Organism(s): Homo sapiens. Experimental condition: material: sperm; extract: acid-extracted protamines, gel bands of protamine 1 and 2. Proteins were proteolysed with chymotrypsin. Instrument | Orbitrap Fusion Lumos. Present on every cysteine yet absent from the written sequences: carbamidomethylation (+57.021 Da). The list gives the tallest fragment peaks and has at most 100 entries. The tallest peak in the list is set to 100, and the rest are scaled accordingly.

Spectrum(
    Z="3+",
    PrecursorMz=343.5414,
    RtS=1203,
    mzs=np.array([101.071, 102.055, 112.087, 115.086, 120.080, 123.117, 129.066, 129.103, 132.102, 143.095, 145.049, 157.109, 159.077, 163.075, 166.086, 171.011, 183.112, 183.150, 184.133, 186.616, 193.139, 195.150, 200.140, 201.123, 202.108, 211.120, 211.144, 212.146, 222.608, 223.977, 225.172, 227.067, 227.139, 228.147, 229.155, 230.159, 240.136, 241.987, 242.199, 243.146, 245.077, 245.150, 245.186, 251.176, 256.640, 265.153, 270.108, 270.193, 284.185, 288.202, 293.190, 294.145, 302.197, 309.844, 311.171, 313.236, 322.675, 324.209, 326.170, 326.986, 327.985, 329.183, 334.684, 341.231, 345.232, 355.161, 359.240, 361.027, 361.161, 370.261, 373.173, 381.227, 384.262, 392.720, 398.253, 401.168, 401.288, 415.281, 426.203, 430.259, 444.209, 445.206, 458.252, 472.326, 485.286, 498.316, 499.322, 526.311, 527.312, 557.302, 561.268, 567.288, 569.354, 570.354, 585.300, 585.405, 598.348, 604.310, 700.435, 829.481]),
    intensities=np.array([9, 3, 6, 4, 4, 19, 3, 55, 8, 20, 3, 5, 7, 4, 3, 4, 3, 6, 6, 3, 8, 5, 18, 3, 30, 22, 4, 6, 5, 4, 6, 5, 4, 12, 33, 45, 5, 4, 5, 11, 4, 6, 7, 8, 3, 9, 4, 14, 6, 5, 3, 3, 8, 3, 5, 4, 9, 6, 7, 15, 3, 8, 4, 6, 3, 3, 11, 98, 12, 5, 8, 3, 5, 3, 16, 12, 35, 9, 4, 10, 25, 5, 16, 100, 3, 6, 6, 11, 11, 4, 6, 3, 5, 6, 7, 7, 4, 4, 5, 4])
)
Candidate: AKEDLARLL
Probability correct: 99%
Chemical formula: C45H81N13O14 | Error: -0.2 ppm | Explained intensity: 26% | Cleavage: one end was not made by the enzyme
Fragment assignments:
mz,ion
102.06,E immonium
112.09,R-NH3 immonium
132.10,y1
183.11,b2-NH3
200.14,b2
222.61,b4 2+
245.19,y2
311.17,b3-H2O
329.18,b3
341.23,int. LAR
355.16,int. KED-H2O
373.17,int. KED
384.26,y3-NH3
392.72,b7 2+
401.29,y3
426.20,b4-H2O
444.21,b4
472.33,y4
585.41,y5
700.44,y6
829.48,y7